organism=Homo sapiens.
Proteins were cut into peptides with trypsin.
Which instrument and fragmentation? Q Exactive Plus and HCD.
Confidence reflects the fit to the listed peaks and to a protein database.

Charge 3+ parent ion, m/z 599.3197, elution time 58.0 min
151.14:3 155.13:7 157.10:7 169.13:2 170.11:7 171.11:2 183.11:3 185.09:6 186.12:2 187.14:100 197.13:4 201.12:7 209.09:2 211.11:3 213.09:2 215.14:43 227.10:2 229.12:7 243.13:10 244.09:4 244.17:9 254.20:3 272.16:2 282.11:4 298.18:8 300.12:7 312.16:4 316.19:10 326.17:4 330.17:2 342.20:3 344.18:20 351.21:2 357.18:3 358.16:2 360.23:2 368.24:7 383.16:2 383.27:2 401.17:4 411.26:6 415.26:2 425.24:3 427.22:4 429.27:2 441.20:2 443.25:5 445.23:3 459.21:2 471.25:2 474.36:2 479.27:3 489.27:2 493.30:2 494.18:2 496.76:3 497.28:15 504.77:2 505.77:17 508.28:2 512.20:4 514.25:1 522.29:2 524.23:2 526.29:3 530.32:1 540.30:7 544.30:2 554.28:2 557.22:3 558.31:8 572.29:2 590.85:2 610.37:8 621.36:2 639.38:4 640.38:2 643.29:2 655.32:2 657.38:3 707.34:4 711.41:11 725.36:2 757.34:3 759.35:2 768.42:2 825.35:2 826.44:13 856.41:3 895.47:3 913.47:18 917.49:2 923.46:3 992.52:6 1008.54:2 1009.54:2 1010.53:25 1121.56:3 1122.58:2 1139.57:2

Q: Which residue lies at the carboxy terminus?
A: Lysine, K.

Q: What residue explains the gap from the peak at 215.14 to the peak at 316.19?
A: The difference is 101.05, which corresponds to threonine (T), residue mass 101.05.

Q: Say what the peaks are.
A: 187.14 (a2) | 215.14 (b2) | 1010.53 (y9) | 344.18 (TLE internal) | 913.47 (y8) | 505.77 (y9 2+) | 497.28 (y4) | 826.44 (y7) | 711.41 (y6) | 243.13 (LE internal) | 316.19 (b3) | 610.37 (y5) | 298.18 (b3-H2O) | 558.31 (b5) | 368.24 (y3) | 157.10 (PS-CO internal) | 155.13 (y1) | 540.30 (b5-H2O) | 201.12 (EV-CO internal) | 229.12 (EV internal) | 300.12 (PSD internal) | 185.09 (PS internal) | 992.52 (y9-H2O) | 411.26 (b4-H2O) | 443.25 (TLEV internal) | 326.17 (VEP internal) | 401.17 (PSDT internal) | 312.16 (DTI-H2O internal) | 197.13 (b2-H2O) | 282.11 (PSD-H2O internal) | 244.09 (EN internal) | 479.27 (y4-H2O) | 254.20 (y2) | 496.76 (y9-H2O 2+) | 895.47 (y8-H2O) | 342.20 (LEV internal) | 1121.56 (y10-H2O) | 657.38 (b6) | 211.11 (EV-H2O internal) | 429.27 (b4) | 358.16 (EVE internal) | 1139.57 (y10) | 768.42 (b7-H2O) | 209.09 (EP-H2O internal) | 330.17 (DTI internal) | 351.21 (y3-NH3) | 227.10 (EP internal) | 471.25 (LEVE internal) | 459.21 (DTIE internal) | 530.32 (a5) | 514.25 (PSDTI internal)

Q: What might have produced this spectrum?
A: TITLEVEPSDTIENVK[+8.0142]
Assignment confidence: high

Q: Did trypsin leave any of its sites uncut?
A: No missed cleavages.

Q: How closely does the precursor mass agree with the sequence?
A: The calculated m/z is 599.3187, so the error is +1.7 ppm.

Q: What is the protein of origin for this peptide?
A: Ubiquitin-ribosomal protein eL40 fusion protein (UBA52, P62987), residues 12 to 27; the same sequence is also encoded elsewhere (other genes: 3).

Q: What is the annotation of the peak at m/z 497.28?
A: m/z 497.28 is due to y4, that is, the last 4 residues (ENVK), charge 1+.